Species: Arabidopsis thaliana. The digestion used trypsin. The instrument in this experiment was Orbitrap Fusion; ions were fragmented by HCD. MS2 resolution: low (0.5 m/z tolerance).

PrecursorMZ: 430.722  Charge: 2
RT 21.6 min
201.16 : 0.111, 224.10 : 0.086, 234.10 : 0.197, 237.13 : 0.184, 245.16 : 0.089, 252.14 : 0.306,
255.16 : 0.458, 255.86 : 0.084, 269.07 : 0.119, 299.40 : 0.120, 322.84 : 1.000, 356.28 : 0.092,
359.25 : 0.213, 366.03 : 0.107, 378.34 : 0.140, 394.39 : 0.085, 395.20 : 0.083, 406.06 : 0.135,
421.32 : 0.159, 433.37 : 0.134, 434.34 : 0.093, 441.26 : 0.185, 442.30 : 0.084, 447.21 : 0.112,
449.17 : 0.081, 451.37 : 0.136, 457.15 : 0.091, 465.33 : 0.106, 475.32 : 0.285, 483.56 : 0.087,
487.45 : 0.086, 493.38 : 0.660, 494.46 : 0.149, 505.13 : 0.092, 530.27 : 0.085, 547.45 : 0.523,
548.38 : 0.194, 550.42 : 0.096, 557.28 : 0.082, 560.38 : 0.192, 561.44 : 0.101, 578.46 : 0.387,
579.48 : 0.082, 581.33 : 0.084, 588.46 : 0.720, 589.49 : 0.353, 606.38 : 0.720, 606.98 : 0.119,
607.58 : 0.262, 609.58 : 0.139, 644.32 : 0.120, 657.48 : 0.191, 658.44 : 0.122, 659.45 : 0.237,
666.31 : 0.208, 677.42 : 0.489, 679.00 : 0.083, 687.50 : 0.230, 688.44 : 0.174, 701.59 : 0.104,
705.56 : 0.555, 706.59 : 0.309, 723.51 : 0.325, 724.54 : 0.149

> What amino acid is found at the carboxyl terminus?
Residue: histidine (H).

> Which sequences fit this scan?
HGGPGSIVH
Confidence in the match: firm, 99%
Could also be: none in contention

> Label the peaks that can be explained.
ion	m/z
b7-H2O+	588.46
b7+	606.38
b6+	493.38
b8+	705.56
y2+	255.16
b7-H2O+ isotope	589.49
y8+	723.51
b8+ isotope	706.59
b3+	252.14
b6-H2O+	475.32
b8-H2O+	687.50
y7+	666.31
b3-H2O+	234.10
y8+ isotope	724.54
b6+ isotope	494.46
y6+	609.58
a3+	224.10

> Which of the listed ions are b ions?
b3, b6, b7 and b8.

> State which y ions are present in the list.
y2, y6, y7 and y8.

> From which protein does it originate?
MLP-like protein 34 (MLP34, Q9SSK7), residues 115 to 123; number of other genes with the same peptide: 2.

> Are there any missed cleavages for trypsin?
There are none.